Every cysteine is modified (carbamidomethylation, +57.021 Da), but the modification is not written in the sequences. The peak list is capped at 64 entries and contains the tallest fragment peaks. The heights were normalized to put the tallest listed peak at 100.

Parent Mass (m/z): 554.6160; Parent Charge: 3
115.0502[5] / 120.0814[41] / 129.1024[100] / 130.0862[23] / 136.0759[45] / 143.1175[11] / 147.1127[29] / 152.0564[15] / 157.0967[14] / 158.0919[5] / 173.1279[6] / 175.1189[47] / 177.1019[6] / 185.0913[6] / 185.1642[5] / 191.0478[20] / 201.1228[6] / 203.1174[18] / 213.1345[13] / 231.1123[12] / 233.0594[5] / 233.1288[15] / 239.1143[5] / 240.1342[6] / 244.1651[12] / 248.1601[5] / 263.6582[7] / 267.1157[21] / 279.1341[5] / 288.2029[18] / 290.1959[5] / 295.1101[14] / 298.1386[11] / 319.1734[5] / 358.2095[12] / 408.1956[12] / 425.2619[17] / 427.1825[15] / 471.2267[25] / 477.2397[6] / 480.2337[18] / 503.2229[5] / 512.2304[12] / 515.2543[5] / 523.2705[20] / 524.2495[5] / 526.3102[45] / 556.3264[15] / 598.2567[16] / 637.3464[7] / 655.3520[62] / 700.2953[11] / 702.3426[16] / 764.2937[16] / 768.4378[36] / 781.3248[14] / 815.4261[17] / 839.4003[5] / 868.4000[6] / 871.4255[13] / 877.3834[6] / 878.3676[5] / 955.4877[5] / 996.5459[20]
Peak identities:
136.0759  imm(Y)
158.0919  y1-NH3
175.1189  y1
191.0478  b1
213.1345  y3++
263.6582  y4++
288.2029  y2
319.1734  y5-H2O++
425.2619  y3
526.3102  y4
637.3464  y5-H2O
655.3520  y5
764.2937  b6-NH3
768.4378  y6
781.3248  b6
877.3834  b7-NH3
996.5459  y8
Match: [+43.0058]-M[+15.9949]SPYKDILETHLR, almost certain
Matched intensity: 37%

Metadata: Sample species: Homo sapiens. Sample details: material: lung tissue; clinical group: lung squamous cell carcinoma tumor; method: label-free LC-MS/MS, Q Exactive, basic reversed-phase fractionation; fraction: bRPLC fraction 04. The digest was prepared with trypsin. Dissociation method: HCD.